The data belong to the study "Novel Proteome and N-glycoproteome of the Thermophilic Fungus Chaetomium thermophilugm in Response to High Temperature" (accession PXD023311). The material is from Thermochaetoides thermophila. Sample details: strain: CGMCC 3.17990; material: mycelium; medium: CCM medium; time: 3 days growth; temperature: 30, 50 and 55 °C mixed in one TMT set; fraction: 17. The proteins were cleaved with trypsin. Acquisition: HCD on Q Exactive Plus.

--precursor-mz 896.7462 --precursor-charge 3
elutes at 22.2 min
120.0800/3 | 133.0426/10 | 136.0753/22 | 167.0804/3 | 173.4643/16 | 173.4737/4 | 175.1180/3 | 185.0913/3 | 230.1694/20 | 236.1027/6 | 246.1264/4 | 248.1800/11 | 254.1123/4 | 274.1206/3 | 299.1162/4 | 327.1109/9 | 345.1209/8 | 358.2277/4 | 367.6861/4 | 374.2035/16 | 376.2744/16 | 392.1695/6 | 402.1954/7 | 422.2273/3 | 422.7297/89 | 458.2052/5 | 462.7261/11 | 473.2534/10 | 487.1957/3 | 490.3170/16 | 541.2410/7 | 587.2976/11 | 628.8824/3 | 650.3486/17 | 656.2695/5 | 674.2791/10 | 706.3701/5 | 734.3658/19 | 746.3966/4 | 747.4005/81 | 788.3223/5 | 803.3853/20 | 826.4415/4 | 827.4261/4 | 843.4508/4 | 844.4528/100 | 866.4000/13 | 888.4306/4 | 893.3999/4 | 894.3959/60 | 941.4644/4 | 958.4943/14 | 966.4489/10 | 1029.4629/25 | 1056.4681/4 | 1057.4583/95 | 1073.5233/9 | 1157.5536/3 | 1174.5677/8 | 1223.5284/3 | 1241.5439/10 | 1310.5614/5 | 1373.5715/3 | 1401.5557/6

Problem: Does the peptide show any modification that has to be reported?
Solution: Yes. Reportable: a TMT 6/10/11-plex tag on the N-terminus, carbamidomethylation on C5, carbamidomethylation on C9, carbamidomethylation on C16 and a TMT 6/10/11-plex tag on K18.

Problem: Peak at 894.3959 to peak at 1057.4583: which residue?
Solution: A gap of 163.0624 fits tyrosine (Y), residue mass 163.0633.

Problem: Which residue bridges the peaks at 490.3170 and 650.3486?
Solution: The residue matching the gap of 160.0316 is cysteine (C) with carbamidomethylation, residue mass 160.0306.

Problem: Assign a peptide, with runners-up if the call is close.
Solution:
  [TMT6plex]-QDNFC[Carbamidomethyl]YPSC[Carbamidomethyl]LTDNPPC[Carbamidomethyl]NK[TMT6plex] (prob. 99%)

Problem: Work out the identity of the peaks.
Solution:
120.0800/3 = imm(F) | 133.0426/10 = imm(C(cam)) | 136.0753/22 = imm(Y) | 167.0804/3 = int(PS-H2O) | 173.4643/16 = unassigned | 173.4737/4 = unassigned | 175.1180/3 = unassigned | 185.0913/3 = int(PS) | 230.1694/20 = tag ion | 236.1027/6 = unassigned | 246.1264/4 = int(C[Carbamidomethyl]L-CO) | 248.1800/11 = unassigned | 254.1123/4 = unassigned | 274.1206/3 = int(C[Carbamidomethyl]L) | 299.1162/4 = unassigned | 327.1109/9 = int(PSC[Carbamidomethyl]-H2O) | 345.1209/8 = int(PSC[Carbamidomethyl]) | 358.2277/4 = b1 | 367.6861/4 = unassigned | 374.2035/16 = y4 2+ | 376.2744/16 = y1 | 392.1695/6 = unassigned | 402.1954/7 = unassigned | 422.2273/3 = unassigned | 422.7297/89 = y5 2+ | 458.2052/5 = int(PSC[Carbamidomethyl]L) | 462.7261/11 = unassigned | 473.2534/10 = b2 | 487.1957/3 = unassigned | 490.3170/16 = y2 | 541.2410/7 = unassigned | 587.2976/11 = b3 | 628.8824/3 = unassigned | 650.3486/17 = y3 | 656.2695/5 = unassigned | 674.2791/10 = int(PSC[Carbamidomethyl]LTD) | 706.3701/5 = a4 | 734.3658/19 = b4 | 746.3966/4 = unassigned | 747.4005/81 = y4 | 788.3223/5 = unassigned | 803.3853/20 = unassigned | 826.4415/4 = unassigned | 827.4261/4 = y5-NH3 | 843.4508/4 = unassigned | 844.4528/100 = y5 | 866.4000/13 = a5 | 888.4306/4 = unassigned | 893.3999/4 = unassigned | 894.3959/60 = b5 | 941.4644/4 = y6-NH3 | 958.4943/14 = y6 | 966.4489/10 = unassigned | 1029.4629/25 = a6 | 1056.4681/4 = unassigned | 1057.4583/95 = b6 | 1073.5233/9 = y7 | 1157.5536/3 = unassigned | 1174.5677/8 = y8 | 1223.5284/3 = b8-H2O | 1241.5439/10 = b8 | 1310.5614/5 = unassigned | 1373.5715/3 = unassigned | 1401.5557/6 = unassigned

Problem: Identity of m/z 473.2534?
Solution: Assignment for m/z 473.2534: b2, i.e. the first 2 residues (QD), charge 1+.

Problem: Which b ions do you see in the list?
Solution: b1, b2, b3, b4, b5, b6 and b8.

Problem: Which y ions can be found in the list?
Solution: y1, y2, y3, y4, y5, y6, y7 and y8.

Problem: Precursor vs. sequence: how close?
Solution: Compared with the calculated m/z (896.7467), the error amounts to -0.6 ppm.